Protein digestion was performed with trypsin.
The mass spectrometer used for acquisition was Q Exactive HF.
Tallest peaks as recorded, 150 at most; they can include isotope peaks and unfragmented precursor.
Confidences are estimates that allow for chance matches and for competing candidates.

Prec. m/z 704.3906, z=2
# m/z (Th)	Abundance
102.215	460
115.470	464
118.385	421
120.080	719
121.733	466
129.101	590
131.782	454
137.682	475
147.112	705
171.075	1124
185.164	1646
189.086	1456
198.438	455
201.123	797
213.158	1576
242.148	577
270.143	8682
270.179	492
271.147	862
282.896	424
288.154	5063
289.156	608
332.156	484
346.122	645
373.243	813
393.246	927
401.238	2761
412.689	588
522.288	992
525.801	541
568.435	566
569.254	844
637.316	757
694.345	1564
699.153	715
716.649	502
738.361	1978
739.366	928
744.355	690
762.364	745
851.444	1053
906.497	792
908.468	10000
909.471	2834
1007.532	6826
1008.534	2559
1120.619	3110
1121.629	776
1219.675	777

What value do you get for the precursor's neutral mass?
(m/z − 1.00728) × 2 = 1406.767 Da.

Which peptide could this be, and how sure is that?
1) STVIVGLTDEFVK: 99%

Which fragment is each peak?
120.080 = immonium F, 129.101 = y1-H2O, 147.112 = y1, 171.075 = b2-H2O, 185.164 = int. VI-CO, 189.086 = b2, 201.123 = int. TV, 213.158 = int. VI, 270.143 = b3-H2O, 270.179 = int. IVG, 271.147 = b3-H2O isotope, 288.154 = b3, 289.156 = b3 isotope, 346.122 = int. TDE, 373.243 = a4, 393.246 = y3, 401.238 = b4, 522.288 = y4, 637.316 = y5, 738.361 = y6, 739.366 = y6 isotope, 851.444 = y7, 908.468 = y8, 909.471 = y8 isotope, 1007.532 = y9, 1008.534 = y9 isotope, 1120.619 = y10, 1121.629 = y10 isotope, 1219.675 = y11

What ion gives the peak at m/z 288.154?
At m/z 288.154: b3, corresponding to the first 3 residues (STV), charge 1+.